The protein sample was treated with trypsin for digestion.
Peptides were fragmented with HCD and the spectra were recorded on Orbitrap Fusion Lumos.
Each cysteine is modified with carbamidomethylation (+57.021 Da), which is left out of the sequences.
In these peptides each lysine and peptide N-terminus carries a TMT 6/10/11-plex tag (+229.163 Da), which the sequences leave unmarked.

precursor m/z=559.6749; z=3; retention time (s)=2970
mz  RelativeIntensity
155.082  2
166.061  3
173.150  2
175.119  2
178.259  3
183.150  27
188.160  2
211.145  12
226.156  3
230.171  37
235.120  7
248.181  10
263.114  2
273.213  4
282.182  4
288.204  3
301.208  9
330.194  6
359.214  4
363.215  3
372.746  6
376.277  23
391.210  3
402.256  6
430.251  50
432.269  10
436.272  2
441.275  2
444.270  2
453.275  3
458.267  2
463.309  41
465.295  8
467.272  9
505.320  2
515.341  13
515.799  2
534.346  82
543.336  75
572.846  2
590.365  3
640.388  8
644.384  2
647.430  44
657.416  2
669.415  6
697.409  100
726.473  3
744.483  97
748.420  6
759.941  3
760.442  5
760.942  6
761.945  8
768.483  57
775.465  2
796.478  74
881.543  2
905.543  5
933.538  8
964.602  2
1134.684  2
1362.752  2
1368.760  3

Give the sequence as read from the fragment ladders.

At charge 3+, a precursor m/z of 559.6749 gives a neutral mass of 1676.003 Da.

y ions, from the C-terminus, starting at water plus a proton (19.018):
y1 376.277: +357.259 = K(+229.16)
y2 463.309: +87.032 = S
y3 534.346: +71.037 = A
y4 647.430: +113.084 = L/I
y5 744.483: +97.053 = P
y6 881.543: +137.060 = H
y ion 1134.684: +253.141 = a gap, perhaps P + R
Delta (MH+ - last y): 542.33 = a gap, not read here

Start at 1.007 (a proton) and follow the b series from the N-terminus:
b1 301.208: +300.201 = A with the terminal +229.16
b2 430.251: +129.043 = E
b3 543.336: +113.085 = L/I
b4 640.388: +97.052 = P
b5 697.409: +57.021 = G
b6 796.478: +99.069 = V
b7 933.538: +137.060 = H

Peptide: AELPGVHPLASK | calculated mass: 1676.003 Da. The steps do not tell L from I, so the letters chosen there are not shown by the ladders.

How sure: 99%
Assigned peaks:
  155.082 internal PG
  183.150 internal LP-CO
  211.145 internal LP
  230.171 intact tag
  235.120 internal HP
  273.213 a1
  282.182 internal PLA
  301.208 b1
  372.746 y5++
  376.277 y1
  391.210 internal PGVH
  402.256 a2
  430.251 b2
  432.269 y6-H2O++
  441.275 y6++
  458.267 b7-H2O++
  463.309 y2
  467.272 b7++
  515.341 a3
  515.799 b8++
  534.346 y3
  543.336 b3
  640.388 b4
  647.430 y4
  669.415 a5
  697.409 b5
  726.473 y5-H2O
  744.483 y5
  768.483 a6
  796.478 b6
  881.543 y6
  905.543 a7
  933.538 b7
  1134.684 y9